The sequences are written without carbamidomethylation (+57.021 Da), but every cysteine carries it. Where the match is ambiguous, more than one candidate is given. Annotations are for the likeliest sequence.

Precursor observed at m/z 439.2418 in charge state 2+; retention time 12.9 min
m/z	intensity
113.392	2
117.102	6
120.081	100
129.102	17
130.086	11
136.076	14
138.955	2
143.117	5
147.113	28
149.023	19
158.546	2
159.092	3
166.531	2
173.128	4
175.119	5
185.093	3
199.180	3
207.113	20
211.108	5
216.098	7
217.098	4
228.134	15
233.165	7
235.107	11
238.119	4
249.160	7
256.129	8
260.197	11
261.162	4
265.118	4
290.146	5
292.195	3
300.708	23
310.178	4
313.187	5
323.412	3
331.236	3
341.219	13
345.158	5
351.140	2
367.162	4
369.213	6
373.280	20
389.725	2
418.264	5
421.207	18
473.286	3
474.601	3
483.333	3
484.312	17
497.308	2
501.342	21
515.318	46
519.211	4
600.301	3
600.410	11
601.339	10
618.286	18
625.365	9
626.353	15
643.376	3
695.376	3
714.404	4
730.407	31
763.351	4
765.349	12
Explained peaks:
| m/z | ion |
|---|---|
| 147.113 | y1 +K |
| 260.197 | y2 +L |
| 331.236 | y3 +A |
| 418.264 | y4 +S |
| 515.318 | y5 +P |
| 643.376 | y6 +Q |
| 730.407 | y7 +S |
| 235.107 | b2 +FS |
| 618.286 | b6 |
| 129.102 | y1-H2O |
| 130.086 | y1-NH3 |
| 497.308 | y5-H2O |
| 249.160 | y5-H2O++ |
| 625.365 | y6-H2O |
| 626.353 | y6-NH3 |
| 313.187 | y6-H2O++ |
| 217.098 | b2-H2O |
| 345.158 | b3-H2O |
| 207.113 | a2 |
| 185.093 | internal PS |
| 216.098 | internal SQ |
| 238.119 | internal PSA-H2O |
| 256.129 | internal PSA |
| 369.213 | internal PSAL |
| 120.081 | immonium F |
Candidates, best first:
- FSQPSALK [high]
Modified residues: none
Formula: C40H64N10O12
Error: -1.7 ppm
Matched intensity: 56%
Bonds covered: 7 of 7
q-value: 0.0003
Protein: GDNF-inducible zinc finger protein 1 (GZF1, Q9H116)
Position in protein: 444-451
Measured neutral mass: 876.469 Da
Residues whose order the peaks leave open: none

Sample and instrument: Species: Homo sapiens. The study asks how the deubiquitinase JOSD2 promotes non-small cell lung cancer growth, and it identifies LKB1 as a substrate whose kinase activity JOSD2 suppresses. Sample conditions: material: cell lysate affinity pull-down. The peptides come from proteins digested with trypsin. Mass spectrometer: Q Exactive Plus. Fragmentation method: HCD.